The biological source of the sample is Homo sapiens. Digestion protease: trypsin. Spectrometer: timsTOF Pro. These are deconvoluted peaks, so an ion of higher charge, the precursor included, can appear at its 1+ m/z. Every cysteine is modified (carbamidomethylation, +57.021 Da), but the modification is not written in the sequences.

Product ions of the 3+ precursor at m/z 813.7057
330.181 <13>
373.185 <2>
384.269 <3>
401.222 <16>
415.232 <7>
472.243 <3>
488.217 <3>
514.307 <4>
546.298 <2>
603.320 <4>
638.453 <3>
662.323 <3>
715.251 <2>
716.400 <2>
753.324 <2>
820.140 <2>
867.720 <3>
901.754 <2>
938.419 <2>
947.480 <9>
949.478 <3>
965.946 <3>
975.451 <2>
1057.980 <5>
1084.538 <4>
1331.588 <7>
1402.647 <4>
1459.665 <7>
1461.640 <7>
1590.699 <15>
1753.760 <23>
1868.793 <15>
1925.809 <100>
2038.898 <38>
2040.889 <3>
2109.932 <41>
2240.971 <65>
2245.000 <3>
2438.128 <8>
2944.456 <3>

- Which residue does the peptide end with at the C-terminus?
  Arginine, symbol R.

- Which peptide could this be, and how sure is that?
  VVMALGDYMGASCHACIGGTNVR
Probability correct: 0.99

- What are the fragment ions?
  330.181	b(3)+
401.222	b(4)+
472.243	y(4)-NH3+
514.307	b(5)+
546.298	y(5)+
603.320	y(6)+
716.400	y(7)+
938.419	b(18)-H2O++
947.480	y(9)+
1084.538	y(10)+
1331.588	y(12)+
1402.647	y(13)+
1459.665	y(14)+
1590.699	y(15)+
1753.760	y(16)+
1868.793	y(17)+
1925.809	y(18)+
2038.898	y(19)+
2109.932	y(20)+
2240.971	y(21)+

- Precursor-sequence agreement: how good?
  Taking 813.7061 as the calculated m/z, the error equals -0.4 ppm.